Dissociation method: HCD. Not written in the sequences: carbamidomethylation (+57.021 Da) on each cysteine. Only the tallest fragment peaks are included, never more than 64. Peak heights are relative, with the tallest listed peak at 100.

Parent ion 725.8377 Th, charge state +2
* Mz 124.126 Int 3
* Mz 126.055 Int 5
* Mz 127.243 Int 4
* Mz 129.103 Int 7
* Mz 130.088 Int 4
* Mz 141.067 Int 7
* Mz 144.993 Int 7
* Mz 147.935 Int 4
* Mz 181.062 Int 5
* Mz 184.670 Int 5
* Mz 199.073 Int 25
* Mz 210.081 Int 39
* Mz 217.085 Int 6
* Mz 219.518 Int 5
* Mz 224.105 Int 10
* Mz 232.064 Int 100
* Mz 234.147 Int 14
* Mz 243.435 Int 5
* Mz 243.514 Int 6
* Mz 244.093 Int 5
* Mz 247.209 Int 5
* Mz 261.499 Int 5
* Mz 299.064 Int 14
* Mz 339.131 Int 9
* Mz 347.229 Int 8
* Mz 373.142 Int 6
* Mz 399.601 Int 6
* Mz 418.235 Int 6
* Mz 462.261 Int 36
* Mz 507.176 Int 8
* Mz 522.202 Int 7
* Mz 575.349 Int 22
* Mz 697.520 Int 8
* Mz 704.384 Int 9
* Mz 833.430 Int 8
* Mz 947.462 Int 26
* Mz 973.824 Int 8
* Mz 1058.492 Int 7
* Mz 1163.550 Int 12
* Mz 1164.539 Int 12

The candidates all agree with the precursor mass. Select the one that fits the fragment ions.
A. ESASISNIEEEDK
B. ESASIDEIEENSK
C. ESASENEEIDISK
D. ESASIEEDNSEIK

ESASENEEIDISK (C). Compare the matched b and y ions: 2 for A, 3 for B, 9 for C and 2 for D.

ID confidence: 99%
Peak annotations: y1-H2O at 129.103 | y1-NH3 at 130.088 | b2-H2O at 199.073 | b2 at 217.085 | y2 at 234.147 | y3 at 347.229 | y4 at 462.261 | y5 at 575.349 | y6 at 704.384 | y7 at 833.430 | y8 at 947.462 | y9-H2O at 1058.492 | y10 at 1163.550